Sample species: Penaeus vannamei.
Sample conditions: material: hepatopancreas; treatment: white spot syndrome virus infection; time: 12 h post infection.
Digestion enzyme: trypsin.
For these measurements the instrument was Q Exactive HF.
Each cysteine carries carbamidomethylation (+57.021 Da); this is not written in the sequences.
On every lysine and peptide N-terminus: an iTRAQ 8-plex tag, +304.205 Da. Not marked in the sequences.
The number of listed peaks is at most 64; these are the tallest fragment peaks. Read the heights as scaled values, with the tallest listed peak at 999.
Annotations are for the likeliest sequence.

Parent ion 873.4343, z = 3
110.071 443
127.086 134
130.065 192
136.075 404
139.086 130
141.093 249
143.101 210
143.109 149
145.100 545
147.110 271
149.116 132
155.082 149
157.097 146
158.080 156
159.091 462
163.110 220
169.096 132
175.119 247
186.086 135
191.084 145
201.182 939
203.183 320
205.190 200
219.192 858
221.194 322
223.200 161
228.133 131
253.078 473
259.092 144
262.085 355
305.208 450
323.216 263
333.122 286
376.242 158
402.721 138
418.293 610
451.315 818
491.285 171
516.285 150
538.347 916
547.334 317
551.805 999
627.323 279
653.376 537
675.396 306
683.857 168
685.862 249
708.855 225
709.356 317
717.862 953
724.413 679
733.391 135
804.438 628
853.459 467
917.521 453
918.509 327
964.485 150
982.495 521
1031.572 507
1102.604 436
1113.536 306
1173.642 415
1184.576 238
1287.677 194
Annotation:
y1 +K	451.315
y2 +S	538.347
y3 +D	653.376
y4 +A	724.413
y5 +E	853.459
y6 +E	982.495
y7 +M	1113.536
y8 +A	1184.576
b1 +L	418.293
b2 +E	547.334
b3 +Q	675.396
b4 +E	804.438
b5 +L	917.521
b6 +N	1031.572
b7 +A	1102.604
b8 +A	1173.642
b9 +N	1287.677
y6-H2O	964.485
internal-ANM[Oxidation]	333.122
Suggested sequence: LEQELNAANM[Oxidation]AMEEADSK
Confidence in the match: confident, 99%
PTMs: oxidation on M10 | Formula: C94[13C]14H180N28[15N]2O40S2 | Monoisotopic mass: 2617.2825 Da | Precursor mass error: -0.5 ppm | Intensity explained: 39% | Taxon: Penaeus vannamei | Stretches of unproven order: none